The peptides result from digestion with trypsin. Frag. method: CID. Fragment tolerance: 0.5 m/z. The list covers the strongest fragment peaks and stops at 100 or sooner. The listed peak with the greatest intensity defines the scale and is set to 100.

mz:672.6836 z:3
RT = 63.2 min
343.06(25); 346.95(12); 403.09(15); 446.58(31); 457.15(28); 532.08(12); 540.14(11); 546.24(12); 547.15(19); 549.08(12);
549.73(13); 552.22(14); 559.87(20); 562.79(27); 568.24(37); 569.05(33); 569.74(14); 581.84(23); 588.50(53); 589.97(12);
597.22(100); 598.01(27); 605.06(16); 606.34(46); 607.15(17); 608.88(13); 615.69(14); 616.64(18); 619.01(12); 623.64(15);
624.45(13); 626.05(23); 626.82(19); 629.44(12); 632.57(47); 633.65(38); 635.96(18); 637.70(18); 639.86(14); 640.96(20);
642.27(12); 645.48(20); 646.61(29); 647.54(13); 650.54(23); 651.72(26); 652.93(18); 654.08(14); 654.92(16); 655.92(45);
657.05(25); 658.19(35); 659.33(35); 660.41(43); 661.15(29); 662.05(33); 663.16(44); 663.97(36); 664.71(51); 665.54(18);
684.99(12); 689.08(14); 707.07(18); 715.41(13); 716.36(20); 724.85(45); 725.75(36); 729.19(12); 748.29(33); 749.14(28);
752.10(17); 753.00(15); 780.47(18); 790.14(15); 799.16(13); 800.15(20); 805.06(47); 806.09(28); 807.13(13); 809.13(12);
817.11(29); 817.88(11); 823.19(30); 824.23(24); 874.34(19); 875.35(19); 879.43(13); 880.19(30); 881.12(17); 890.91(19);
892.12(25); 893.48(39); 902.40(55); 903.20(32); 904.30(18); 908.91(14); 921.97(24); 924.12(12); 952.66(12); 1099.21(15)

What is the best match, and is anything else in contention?
IVGANILAAGPFSGGSM(+15.99)NPAR - 99%

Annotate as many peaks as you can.
| m/z | ion |
|---|---|
| 343.06 | y3 |
| 457.15 | y4 |
| 748.29 | y7 |
| 805.06 | y8 |
| 892.12 | y9 |
| 446.58 | y9^2 |
| 597.22 | y12^2 |
| 632.57 | y13^2 |
| 724.85 | y15^2 |
| 902.40 | y19^2 |
| 752.10 | b8 |
| 823.19 | b9 |
| 880.19 | b10 |
| 562.79 | b12^2 |
| 606.34 | b13^2 |
| 663.16 | b15^2 |
| 806.09 | y8 M+1 |
| 881.12 | b10 M+1 |

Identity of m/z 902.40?
The ion at m/z 902.40 is y19^2, corresponding to the last 19 residues (GANILAAGPFSGGSMNPAR), charge 2+.

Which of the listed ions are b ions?
b8, b9, b10, b12, b13 and b15.